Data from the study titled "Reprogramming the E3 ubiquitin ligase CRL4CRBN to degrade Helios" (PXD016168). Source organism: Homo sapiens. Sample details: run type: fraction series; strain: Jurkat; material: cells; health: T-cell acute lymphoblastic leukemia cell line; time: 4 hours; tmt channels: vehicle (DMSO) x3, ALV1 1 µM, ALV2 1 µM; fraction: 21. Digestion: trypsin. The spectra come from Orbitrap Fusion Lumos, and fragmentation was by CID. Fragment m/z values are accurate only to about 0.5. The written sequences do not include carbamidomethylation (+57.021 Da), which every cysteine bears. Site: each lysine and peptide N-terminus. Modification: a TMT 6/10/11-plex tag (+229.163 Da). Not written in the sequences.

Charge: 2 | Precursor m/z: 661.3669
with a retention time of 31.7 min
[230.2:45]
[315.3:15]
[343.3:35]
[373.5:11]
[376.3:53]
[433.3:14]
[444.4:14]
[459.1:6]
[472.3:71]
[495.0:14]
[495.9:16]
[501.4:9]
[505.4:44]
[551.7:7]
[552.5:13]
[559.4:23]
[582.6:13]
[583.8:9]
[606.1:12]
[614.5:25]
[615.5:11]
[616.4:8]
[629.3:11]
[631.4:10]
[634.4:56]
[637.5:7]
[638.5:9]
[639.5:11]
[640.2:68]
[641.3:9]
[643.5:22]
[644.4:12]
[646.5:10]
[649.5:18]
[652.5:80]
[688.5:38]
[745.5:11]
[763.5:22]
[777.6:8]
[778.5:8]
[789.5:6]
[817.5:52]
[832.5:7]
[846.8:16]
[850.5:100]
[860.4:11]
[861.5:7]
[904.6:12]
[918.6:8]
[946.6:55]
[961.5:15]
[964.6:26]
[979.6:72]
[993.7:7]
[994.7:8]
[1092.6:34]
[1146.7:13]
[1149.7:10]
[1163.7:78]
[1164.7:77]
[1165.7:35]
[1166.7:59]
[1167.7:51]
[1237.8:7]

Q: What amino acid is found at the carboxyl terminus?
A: Lysine, symbol K.

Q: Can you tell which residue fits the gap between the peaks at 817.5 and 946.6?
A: gap=129.1; residue=glutamate (E); residue mass=129.0

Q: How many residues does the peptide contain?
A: 7 residues long.

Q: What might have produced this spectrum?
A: LESEEEK
ID confidence: very high
Other contenders: none close

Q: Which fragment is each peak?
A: 315.3 -> a1+; 343.3 -> b1+; 373.5 -> y4-H2O++; 376.3 -> y1+; 444.4 -> a2+; 472.3 -> b2+; 505.4 -> y2+; 559.4 -> b3+; 634.4 -> y3+; 652.5 -> parent-H2O++; 688.5 -> b4+; 745.5 -> y4-H2O+; 763.5 -> y4+; 789.5 -> a5+; 817.5 -> b5+; 832.5 -> y5-H2O+; 850.5 -> y5+; 946.6 -> b6+; 961.5 -> y6-H2O+; 979.6 -> y6+

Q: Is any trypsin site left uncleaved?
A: None were missed.

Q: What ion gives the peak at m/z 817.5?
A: m/z 817.5 is due to b5+, that is, the first 5 residues (LESEE), charge 1+.